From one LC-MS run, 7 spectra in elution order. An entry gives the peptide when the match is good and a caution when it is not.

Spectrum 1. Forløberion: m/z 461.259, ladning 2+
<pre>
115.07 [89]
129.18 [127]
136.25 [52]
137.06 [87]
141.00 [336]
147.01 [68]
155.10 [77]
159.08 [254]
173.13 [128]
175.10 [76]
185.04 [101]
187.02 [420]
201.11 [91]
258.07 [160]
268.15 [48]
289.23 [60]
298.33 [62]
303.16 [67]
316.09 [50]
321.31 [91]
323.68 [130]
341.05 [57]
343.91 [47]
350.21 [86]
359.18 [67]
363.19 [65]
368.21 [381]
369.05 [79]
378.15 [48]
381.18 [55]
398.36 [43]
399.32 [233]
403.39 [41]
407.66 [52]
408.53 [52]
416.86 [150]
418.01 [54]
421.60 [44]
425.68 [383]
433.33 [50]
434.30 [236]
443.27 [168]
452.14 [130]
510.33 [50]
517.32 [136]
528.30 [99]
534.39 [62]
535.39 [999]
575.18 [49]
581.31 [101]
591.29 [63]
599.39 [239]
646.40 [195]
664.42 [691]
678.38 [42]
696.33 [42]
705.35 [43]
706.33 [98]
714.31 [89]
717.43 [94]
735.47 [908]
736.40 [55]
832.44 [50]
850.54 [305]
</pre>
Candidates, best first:
  ADAETLR(+10.01)K(+8.01) [99%]
Monoisotopic mass: 920.5046 Da
Share of listed intensity explained: 63%
Backbone bonds with an ion: 7 of 7
Protein: Annexin A5 (ANXA5, P08758)
Organism: Homo sapiens
Measured neutral mass: 920.503 Da
Assignments: {"137.06": "y1-H2O", "155.10": "y1", "159.08": "a2", "187.02": "b2", "258.07": "b3", "303.16": "y2-H2O", "321.31": "y2", "323.68": "y5-H2O^2+", "368.21": "y6^2+", "416.86": "y7-H2O^2+", "425.68": "y7^2+", "434.30": "y3", "452.14": "prec-H2O^2+", "517.32": "y4-H2O", "535.39": "y4", "646.40": "y5-H2O", "664.42": "y5", "717.43": "y6-H2O", "735.47": "y6", "736.40": "y6 M+1", "832.44": "y7-H2O", "850.54": "y7"}

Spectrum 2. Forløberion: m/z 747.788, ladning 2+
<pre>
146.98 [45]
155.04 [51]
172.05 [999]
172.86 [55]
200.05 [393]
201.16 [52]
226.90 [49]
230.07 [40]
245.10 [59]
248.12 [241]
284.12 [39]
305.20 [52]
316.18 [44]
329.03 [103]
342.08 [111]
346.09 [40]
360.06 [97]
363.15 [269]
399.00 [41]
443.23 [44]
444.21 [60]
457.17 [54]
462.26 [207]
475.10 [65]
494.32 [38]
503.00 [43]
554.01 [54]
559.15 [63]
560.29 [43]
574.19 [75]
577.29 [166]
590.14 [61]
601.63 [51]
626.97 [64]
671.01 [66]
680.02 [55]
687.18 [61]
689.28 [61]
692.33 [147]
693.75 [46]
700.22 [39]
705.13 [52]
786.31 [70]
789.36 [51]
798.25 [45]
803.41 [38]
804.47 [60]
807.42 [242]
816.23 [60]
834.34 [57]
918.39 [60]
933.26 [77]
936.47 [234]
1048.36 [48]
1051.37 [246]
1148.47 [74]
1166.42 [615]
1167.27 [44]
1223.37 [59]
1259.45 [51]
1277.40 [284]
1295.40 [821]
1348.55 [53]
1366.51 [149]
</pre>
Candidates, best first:
  (+57.02)-AAEDDEDDDVDTK [85%]
Monoisotopic mass: 1493.5642 Da
Share of listed intensity explained: 70%
Backbone bonds with an ion: 12 of 12
Protein: Prothymosin alpha (PTMA, P06454)
Organism: Homo sapiens
Measured neutral mass: 1493.561 Da
Assignments: {"146.98": "y1", "172.05": "a2", "200.05": "b2", "230.07": "y2-H2O", "248.12": "y2", "329.03": "b3", "346.09": "y3-NH3", "363.15": "y3", "462.26": "y4", "559.15": "b5", "577.29": "y5", "692.33": "y6", "789.36": "y7-H2O", "807.42": "y7", "936.47": "y8", "1051.37": "y9", "1148.47": "y10-H2O", "1166.42": "y10", "1167.27": "y10 M+1", "1277.40": "y11-H2O", "1295.40": "y11", "1366.51": "y12"}

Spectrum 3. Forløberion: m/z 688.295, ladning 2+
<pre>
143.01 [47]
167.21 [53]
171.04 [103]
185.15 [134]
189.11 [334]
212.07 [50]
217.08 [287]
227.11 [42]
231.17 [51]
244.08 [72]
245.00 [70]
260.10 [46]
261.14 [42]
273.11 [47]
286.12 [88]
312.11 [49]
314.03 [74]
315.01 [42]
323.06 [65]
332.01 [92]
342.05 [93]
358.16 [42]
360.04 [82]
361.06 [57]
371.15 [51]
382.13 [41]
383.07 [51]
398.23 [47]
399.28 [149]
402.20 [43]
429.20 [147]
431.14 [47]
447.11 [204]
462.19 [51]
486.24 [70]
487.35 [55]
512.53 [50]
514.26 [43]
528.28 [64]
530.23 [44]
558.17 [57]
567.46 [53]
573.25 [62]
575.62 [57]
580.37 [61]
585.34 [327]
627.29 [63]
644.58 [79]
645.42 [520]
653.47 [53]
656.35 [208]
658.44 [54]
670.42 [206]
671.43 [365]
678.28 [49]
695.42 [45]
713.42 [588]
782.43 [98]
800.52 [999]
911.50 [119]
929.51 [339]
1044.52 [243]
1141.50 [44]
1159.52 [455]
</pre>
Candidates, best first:
  SEDDESGAGELTR(+10.01) [99%]
Monoisotopic mass: 1374.5775 Da
Share of listed intensity explained: 62%
Backbone bonds with an ion: 11 of 12
Protein: DNA replication licensing factor MCM7 (MCM7, P33993)
Organism: Homo sapiens
Measured neutral mass: 1374.575 Da
Assignments: {"167.21": "y1-H2O", "185.15": "y1", "189.11": "a2", "217.08": "b2", "286.12": "y2", "314.03": "b3-H2O", "332.01": "b3", "399.28": "y3", "429.20": "b4-H2O", "447.11": "b4", "528.28": "y4", "558.17": "b5-H2O", "580.37": "y11^2+", "585.34": "y5", "656.35": "y6", "695.42": "y7-H2O", "713.42": "y7", "782.43": "y8-H2O", "800.52": "y8", "911.50": "y9-H2O", "929.51": "y9", "1044.52": "y10", "1141.50": "y11-H2O", "1159.52": "y11"}

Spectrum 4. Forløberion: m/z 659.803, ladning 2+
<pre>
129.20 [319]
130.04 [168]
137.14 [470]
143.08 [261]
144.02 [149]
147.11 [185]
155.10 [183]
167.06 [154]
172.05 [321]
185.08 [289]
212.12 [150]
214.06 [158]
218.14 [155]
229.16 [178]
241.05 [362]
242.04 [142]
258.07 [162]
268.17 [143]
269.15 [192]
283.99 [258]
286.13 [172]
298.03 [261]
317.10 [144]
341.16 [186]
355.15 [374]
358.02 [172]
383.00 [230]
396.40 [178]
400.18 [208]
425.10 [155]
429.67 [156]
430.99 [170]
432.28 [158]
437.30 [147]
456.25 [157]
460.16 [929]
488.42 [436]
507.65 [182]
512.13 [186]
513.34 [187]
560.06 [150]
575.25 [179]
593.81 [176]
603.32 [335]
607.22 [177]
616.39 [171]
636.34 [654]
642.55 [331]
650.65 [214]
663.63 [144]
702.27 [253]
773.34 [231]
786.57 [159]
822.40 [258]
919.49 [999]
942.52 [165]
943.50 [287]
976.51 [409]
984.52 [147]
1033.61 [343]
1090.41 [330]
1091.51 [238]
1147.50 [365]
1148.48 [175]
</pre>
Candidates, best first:
  (+57.02)-GGGGGGPGEGFDVAK [50%]
Measured neutral mass: 1317.591 Da
Assignments: {"129.20": "y1-H2O", "147.11": "y1", "172.05": "b2", "218.14": "y2", "229.16": "b3", "258.07": "a4", "268.17": "b4-H2O", "286.13": "b4", "317.10": "y3", "400.18": "b6", "432.28": "y4", "460.16": "y9^2+", "636.34": "y6", "650.65": "prec-H2O^2+", "822.40": "y8", "919.49": "y9", "976.51": "y10", "1033.61": "y11", "1090.41": "y12", "1091.51": "y12 M+1", "1147.50": "y13", "1148.48": "y13 M+1"}

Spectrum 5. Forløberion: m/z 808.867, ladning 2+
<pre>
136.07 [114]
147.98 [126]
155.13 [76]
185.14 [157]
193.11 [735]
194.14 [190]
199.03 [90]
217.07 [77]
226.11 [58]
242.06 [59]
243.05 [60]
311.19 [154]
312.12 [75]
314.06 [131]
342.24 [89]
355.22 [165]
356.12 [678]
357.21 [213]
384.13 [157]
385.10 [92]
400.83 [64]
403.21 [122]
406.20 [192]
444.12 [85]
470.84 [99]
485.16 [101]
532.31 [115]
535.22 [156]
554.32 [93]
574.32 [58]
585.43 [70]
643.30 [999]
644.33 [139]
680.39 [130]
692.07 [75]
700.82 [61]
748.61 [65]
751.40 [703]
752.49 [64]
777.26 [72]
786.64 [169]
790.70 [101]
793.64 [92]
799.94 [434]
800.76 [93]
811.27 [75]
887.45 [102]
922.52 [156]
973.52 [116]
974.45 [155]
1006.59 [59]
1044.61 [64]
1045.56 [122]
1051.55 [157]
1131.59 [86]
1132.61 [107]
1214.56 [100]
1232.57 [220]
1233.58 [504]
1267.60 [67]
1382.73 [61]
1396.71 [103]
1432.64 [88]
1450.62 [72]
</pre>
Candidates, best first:
  DTDSEEEIR(+10.01)EAFR(+10.01) [99%]
Monoisotopic mass: 1615.7229 Da
Share of listed intensity explained: 41%
Backbone bonds with an ion: 8 of 12
Protein: Calmodulin-1 (CALM1, P0DP23)
Organism: Homo sapiens
Measured neutral mass: 1615.719 Da
Assignments: {"185.14": "y1", "199.03": "b2-H2O", "217.07": "b2", "314.06": "b3-H2O", "403.21": "y3", "406.20": "y6^2+", "470.84": "y7^2+", "532.31": "y4", "535.22": "y8^2+", "643.30": "y10^2+ or b11^2+", "680.39": "y5-H2O", "692.07": "y11-H2O^2+", "700.82": "y11^2+", "751.40": "y12^2+", "799.94": "prec-H2O^2+", "811.27": "y6", "922.52": "y7-H2O", "1051.55": "y8-H2O", "1214.56": "b10", "1382.73": "y11-H2O", "1432.64": "b12"}

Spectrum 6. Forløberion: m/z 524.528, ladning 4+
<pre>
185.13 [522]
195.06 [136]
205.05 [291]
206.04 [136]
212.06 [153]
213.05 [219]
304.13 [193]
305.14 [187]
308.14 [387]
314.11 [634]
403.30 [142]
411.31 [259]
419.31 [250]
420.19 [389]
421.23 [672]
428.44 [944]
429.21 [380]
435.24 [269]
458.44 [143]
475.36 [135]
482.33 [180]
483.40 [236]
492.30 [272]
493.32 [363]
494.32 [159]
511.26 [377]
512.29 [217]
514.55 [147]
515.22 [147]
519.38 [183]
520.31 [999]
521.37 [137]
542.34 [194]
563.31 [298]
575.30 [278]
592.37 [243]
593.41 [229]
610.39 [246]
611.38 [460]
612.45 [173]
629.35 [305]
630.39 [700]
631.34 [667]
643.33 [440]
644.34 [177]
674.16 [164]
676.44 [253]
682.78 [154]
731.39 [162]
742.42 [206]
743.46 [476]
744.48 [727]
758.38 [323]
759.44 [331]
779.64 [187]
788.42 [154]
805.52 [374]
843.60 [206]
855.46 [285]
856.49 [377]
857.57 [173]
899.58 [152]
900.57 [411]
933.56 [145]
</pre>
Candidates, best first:
  HGLLVPNNTTDQELQHIR(+10.01) [99%]
Monoisotopic mass: 2094.0846 Da
Share of listed intensity explained: 23%
Backbone bonds with an ion: 12 of 17
Protein: Eukaryotic translation initiation factor 6 (EIF6, P56537)
Organism: Homo sapiens
Measured neutral mass: 2094.083 Da
Assignments: {"185.13": "y1", "195.06": "b2", "308.14": "b3", "403.30": "y6^2+ or b4-H2O", "421.23": "b4", "435.24": "y3", "492.30": "a5", "515.22": "b10-H2O^2+", "563.31": "y4", "575.30": "y9^2+", "676.44": "y5", "682.78": "y11^2+", "731.39": "b7", "788.42": "y13^2+ or y6-NH3", "805.52": "y6", "899.58": "b16^2+", "933.56": "y7"}

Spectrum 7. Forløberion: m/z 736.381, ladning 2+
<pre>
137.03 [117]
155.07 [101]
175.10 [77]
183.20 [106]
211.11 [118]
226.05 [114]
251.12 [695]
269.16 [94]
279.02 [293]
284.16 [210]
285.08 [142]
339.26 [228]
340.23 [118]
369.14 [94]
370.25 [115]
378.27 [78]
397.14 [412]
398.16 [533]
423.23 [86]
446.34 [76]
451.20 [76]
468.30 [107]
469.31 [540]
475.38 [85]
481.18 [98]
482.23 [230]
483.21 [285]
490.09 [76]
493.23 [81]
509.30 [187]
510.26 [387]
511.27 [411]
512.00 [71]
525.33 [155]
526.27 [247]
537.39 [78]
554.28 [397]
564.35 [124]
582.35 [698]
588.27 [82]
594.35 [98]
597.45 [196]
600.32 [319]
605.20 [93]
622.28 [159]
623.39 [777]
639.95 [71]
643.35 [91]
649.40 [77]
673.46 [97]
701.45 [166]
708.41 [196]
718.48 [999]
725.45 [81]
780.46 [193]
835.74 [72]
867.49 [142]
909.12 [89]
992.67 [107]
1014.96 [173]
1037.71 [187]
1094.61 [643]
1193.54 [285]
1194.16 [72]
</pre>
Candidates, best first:
  MFVGGLSWDTSK(+8.01)K(+8.01) [99%]
Monoisotopic mass: 1470.7512 Da
Share of listed intensity explained: 22%
Backbone bonds with an ion: 7 of 12
Protein: Heterogeneous nuclear ribonucleoprotein A/B (HNRNPAB, Q99729)
Organism: Homo sapiens
Measured neutral mass: 1470.747 Da
Assignments: {"155.07": "y1", "251.12": "a2", "279.02": "b2", "594.35": "y5", "597.45": "y11^2+", "605.20": "b6", "780.46": "y6", "867.49": "y7", "1037.71": "y9", "1094.61": "y10", "1193.54": "y11"}

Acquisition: The sample analysed here came from Homo sapiens. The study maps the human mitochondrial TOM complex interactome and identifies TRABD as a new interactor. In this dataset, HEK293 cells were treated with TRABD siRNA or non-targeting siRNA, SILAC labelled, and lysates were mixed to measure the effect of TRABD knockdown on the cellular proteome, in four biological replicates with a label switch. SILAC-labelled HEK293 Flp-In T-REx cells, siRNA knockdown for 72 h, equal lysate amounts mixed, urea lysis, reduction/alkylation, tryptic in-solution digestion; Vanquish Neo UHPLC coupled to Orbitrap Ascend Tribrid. Proteins were cut into peptides with trypsin. Acquired on Orbitrap Ascend with HCD. Fragment tolerance: 0.5 m/z.